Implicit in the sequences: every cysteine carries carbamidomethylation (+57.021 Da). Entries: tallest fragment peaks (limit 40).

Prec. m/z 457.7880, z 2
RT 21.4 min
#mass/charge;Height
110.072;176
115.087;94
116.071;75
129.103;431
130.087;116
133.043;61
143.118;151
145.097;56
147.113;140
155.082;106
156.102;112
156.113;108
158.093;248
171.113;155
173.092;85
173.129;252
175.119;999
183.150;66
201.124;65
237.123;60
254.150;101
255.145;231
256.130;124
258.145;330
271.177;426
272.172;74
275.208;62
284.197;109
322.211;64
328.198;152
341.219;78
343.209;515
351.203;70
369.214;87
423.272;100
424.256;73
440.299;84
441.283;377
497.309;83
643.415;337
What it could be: {"ATVPGTLKK": "confident"}
Modifications: none; Molecular formula: C41H75N11O12; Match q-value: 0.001; Protein match: Large ribosomal subunit protein uL30 (Rpl7, P14148); Protein positions: 12-20; Residues the ladder does not order: A1-T2, G5-L7
Interpreted peaks:
129.103: y1-H2O
643.415: y6
147.113: y1
130.087: y1-NH3
155.082: b2-H2O
254.150: b3-H2O
369.214: b4
173.092: b2
341.219: a4
351.203: b4-H2O
322.211: y6 2+
275.208: y2
145.097: a2

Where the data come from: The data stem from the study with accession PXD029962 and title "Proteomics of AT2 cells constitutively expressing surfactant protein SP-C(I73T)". The sample was taken from Mus musculus. Proteomic comparison of isolated lung alveolar type 2 cells from postnatal day 21 mice. Mice carry the surfactant protein C I73T knock-in mutation, with or without AT2-specific Emc3 deletion, and are compared with controls. The aim is to see how Emc3 loss changes the proteome altered by the mutation. enzyme=trypsin. Fragment spectra were generated by HCD and measured on Q Exactive HF.